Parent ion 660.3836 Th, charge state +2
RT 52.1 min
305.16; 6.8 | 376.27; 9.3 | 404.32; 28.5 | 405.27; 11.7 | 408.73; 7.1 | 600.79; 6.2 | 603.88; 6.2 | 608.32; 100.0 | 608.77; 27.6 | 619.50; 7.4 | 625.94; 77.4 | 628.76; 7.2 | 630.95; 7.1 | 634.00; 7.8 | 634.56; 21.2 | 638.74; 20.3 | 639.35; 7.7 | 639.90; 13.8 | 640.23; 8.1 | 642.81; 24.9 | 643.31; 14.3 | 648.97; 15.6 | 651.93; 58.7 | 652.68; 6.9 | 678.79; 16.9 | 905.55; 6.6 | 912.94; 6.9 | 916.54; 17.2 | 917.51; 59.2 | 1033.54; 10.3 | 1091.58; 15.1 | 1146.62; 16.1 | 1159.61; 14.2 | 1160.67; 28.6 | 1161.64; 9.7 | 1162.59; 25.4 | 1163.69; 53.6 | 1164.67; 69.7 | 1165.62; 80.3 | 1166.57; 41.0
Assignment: not identified
Measured neutral mass: 1318.753 Da

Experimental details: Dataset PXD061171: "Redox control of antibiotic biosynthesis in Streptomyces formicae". The biological source of the sample is Streptomyces formicae. Recorded for this sample: material: whole-cell biomass; medium: SFM agar; time: 5 days growth. Protein cleavage by trypsin. Instrument: Orbitrap Eclipse; fragmentation: CID. MS2 resolution: low (0.5 m/z tolerance).